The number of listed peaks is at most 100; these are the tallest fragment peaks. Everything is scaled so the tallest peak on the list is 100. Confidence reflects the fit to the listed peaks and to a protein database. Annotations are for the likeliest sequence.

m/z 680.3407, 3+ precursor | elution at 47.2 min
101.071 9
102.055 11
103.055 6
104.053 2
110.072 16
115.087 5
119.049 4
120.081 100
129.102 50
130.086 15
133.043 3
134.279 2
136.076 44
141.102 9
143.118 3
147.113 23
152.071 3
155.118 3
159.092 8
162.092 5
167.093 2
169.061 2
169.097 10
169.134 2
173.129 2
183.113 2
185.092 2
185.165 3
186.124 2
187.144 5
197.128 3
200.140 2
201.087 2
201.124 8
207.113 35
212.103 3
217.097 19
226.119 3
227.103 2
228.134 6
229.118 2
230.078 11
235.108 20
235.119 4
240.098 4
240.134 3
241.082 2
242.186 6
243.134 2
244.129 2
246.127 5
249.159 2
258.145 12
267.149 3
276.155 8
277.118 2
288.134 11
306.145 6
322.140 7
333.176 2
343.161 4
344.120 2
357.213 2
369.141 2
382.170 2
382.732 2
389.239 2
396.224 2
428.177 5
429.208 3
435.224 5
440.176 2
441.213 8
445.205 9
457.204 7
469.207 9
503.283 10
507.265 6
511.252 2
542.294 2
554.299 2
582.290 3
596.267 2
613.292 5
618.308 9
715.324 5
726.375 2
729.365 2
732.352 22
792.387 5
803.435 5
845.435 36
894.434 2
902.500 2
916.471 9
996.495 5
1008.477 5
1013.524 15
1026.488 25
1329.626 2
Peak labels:
147.113: y1
276.155: y2
389.239: y3
503.283: y4
618.308: y5
732.352: y6
845.435: y7
916.471: y8
1013.524: y9
507.265: y9++
1329.626: y12
729.365: y13++
235.108: b2
306.145: b3
469.207: b4
582.290: b5
1026.488: b9
129.102: y1-H2O
130.086: y1-NH3
258.145: y2-H2O
715.324: y6-NH3
996.495: y9-NH3
217.097: b2-H2O
288.134: b3-H2O
894.434: b8-H2O
1008.477: b9-H2O
207.113: a2
441.213: a4
554.299: a5
141.102: int. PA-CO
169.097: int. PA
200.140: int. LN-CO
212.103: int. NP
228.134: int. LN
230.078: int. ND
242.186: int. IK
243.134: int. LE
244.129: int. KN[Deamidated]
322.140: int. SAY
343.161: int. LND
344.120: int. NDN
357.213: int. IKN[Deamidated]
396.224: int. NPAL
435.224: int. SAYI
445.205: int. KN[Deamidated]SN
457.204: int. LNDN
511.252: int. PALND
102.055: imm(E)
120.081: imm(F)
136.076: imm(Y)
Peptide matches:
1. FSAYIKN[Deamidated]SNPALNDNLEK	70%
2. FSAYIKNSN[Deamidated]PALNDNLEK	30%
Too few site-determining ions to place the modification firmly.
Observed mass: 2038.000 Da

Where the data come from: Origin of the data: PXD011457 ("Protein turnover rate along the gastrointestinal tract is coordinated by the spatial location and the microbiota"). Origin (species): Mus musculus. Cleaved with trypsin. Frag. method: HCD.